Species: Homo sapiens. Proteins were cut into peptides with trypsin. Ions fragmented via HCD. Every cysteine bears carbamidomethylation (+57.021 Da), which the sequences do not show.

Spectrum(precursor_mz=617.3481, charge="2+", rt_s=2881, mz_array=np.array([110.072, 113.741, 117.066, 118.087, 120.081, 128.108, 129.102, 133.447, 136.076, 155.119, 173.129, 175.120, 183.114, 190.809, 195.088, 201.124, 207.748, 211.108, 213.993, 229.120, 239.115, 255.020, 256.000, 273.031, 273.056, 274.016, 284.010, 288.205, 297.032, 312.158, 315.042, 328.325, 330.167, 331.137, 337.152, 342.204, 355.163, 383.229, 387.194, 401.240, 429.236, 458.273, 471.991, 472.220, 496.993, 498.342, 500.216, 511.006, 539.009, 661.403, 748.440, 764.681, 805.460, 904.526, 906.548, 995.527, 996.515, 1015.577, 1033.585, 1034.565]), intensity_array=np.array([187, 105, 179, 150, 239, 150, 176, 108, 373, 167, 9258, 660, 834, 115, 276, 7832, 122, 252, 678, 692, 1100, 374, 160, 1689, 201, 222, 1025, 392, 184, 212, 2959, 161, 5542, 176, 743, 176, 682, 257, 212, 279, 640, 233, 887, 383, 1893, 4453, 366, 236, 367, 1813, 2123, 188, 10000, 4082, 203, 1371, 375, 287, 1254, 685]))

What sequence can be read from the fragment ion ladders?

With a charge of 2+, the precursor at m/z 617.3481 amounts to 1232.682 Da as a neutral molecule.

From the C-terminus, the y series, with water plus one proton (19.018) as its origin:
y1 175.120: +156.102 = R
y2 288.205: +113.085 = L/I
y4 498.342: +210.137 = a gap consistent with L/I + P
y5 661.403: +163.061 = Y
y6 748.440: +87.037 = S
y7 805.460: +57.020 = G
y8 904.526: +99.066 = V
Going from the last y ion to the whole peptide (MH+): 329.16 = an unassigned stretch

b ions read from the N-terminal end; the starting point is a proton (1.007):
b2 201.124: +200.117 = a gap consistent with L/I + S, or T + V
b3 330.167: +129.043 = E
b4 429.236: +99.069 = V

Putting the steps together: [gap 200.117]EVGSY[gap 210.137]LR. This is not a full sequence. L stands for leucine or isoleucine, which have the same mass.

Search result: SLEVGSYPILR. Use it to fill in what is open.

200.117: SL, 200.116 by calculation
210.137: PI, 210.137 by calculation
The peptide's calculated mass is 1232.676 Da.

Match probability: 0.99
Peak annotations: {"136.076": "immonium Y", "173.129": "a2", "175.120": "y1", "183.114": "b2-H2O", "201.124": "b2", "211.108": "internal EV-H2O", "229.120": "internal EV", "288.205": "y2", "312.158": "b3-H2O", "330.167": "b3", "342.204": "internal LEV", "401.240": "a4", "429.236": "b4", "498.342": "y4", "661.403": "y5", "748.440": "y6", "805.460": "y7", "904.526": "y8"}